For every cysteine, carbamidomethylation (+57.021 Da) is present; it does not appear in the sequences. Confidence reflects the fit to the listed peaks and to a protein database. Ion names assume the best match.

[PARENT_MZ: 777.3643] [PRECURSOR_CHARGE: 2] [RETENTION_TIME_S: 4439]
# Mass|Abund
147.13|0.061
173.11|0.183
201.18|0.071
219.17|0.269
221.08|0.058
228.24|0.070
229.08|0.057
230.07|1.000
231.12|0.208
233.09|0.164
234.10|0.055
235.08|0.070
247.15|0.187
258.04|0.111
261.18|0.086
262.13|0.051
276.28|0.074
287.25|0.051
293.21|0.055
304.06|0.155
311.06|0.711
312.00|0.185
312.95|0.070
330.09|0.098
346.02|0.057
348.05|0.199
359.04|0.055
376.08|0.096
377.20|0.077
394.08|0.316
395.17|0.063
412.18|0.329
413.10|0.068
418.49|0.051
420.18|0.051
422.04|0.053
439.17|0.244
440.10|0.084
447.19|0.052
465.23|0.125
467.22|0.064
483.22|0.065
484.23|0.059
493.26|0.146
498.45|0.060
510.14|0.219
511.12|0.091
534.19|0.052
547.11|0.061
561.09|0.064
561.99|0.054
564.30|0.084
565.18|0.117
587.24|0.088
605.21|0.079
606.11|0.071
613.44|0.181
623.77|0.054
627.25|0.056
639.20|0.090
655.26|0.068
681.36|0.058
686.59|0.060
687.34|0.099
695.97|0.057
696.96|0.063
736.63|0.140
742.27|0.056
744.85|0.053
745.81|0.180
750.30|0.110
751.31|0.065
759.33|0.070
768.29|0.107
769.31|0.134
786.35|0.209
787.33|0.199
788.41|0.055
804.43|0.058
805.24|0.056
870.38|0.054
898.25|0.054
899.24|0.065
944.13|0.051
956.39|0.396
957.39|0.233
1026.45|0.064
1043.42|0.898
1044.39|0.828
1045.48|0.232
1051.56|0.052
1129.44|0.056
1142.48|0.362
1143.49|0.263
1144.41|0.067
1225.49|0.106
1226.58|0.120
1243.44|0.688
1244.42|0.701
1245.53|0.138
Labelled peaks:
y1 +K 147.13
y3 +YE 439.17
y4 +A 510.14
y5 +E 639.20
y6 +F 786.35
y8 +GI 956.39
y9 +S 1043.42
y10 +V 1142.48
y11 +T 1243.44
b2 +YM[+15.9949] 311.06
b3 +T 412.18
b4 +V 511.12
b6 +SG 655.26
y2-H2O 258.04
y3-NH3 422.04
y11-H2O 1225.49
y11-NH3 1226.58
b7-H2O 750.30
a4 483.22
a6 627.25
b3-H2O or y6 2+ 394.08
b4-H2O or y4-NH3 493.26
b3 iso1 413.10
y3 iso1 440.10
b7-H2O iso1 751.31
y8 iso1 957.39
y10 iso1 1143.49
Proposed sequence: YM[+15.9949]TVSGIFEAYEK, probability 99%
Monoisotopic mass: 1552.7119 Da | Precursor mass error: +1.4 ppm | Intensity explained: 41% | Bond coverage: 10 of 12 | Species: Filifactor alocis

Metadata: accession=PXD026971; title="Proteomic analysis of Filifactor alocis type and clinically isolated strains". Sample from Filifactor alocis. Sample details: material: cells; medium: fastidious anaerobe agar; time: 3 days; extract: tryptic digest (PreOmics iST). Digestion protease: trypsin. Setup: Orbitrap Fusion, HCD. MS2 resolution: low (0.5 m/z tolerance).